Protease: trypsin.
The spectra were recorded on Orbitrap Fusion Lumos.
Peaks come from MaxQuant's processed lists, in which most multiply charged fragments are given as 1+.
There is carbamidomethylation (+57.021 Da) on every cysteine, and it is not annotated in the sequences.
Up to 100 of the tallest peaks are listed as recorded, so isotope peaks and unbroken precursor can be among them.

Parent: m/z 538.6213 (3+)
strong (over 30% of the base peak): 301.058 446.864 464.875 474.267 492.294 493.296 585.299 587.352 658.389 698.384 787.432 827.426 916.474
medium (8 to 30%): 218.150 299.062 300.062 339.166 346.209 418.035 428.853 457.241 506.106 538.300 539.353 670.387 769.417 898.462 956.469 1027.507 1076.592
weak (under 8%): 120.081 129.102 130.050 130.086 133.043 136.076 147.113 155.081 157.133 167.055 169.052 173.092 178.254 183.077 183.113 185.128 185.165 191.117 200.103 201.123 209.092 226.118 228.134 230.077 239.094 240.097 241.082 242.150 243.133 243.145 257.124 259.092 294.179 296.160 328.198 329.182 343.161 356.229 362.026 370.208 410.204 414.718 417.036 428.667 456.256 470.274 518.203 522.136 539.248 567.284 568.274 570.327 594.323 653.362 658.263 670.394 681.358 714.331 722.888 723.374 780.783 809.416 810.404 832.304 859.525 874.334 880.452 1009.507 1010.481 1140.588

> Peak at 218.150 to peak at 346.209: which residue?
The difference is 128.059, which corresponds to glutamine (Q), residue mass 128.059.

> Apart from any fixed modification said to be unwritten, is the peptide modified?
Nope.

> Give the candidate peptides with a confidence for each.
NKLNDLEEALQQAK [99%]

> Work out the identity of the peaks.
585.30: b5, 787.43: y7, 658.39: y6, 587.35: y5, 916.47: y8, 698.38: b6, 474.27: y4, 827.43: b7, 956.47: b8, 1027.51: b9, 457.24: y4-NH3, 898.46: y8-H2O, 346.21: y3, 769.42: y7-H2O, 670.39: a6, 218.15: y2, 456.26: y4-H2O, 147.11: y1, 243.15: b2, 329.18: y3-NH3, 129.10: y1-H2O, 328.20: y3-H2O, 681.36: b6-NH3, 259.09: internal EE, 568.27: b5-NH3, 294.18: y5^2, 356.23: b3, 810.40: b7-NH3, 241.08: internal EE-H2O, 343.16: internal LND, 157.13: internal AL-CO, 242.15: internal LQ, 470.27: b4, 226.12: b2-NH3, 257.12: internal QQ, 185.13: internal AL, 370.21: internal LQQ, 130.09: y1-NH3, 228.13: internal LN, 1140.59: b10, 567.28: b5-H2O, 201.12: y2-NH3, 809.42: b7-H2O, 1010.48: b9-NH3, 570.33: y5-NH3, 230.08: internal ND, 200.10: internal QA, 243.13: internal LE

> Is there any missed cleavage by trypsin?
Total missed: 1 (after K2).

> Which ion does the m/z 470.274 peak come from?
m/z 470.274 is assigned as b4, that is, the first 4 residues (NKLN), charge 1+.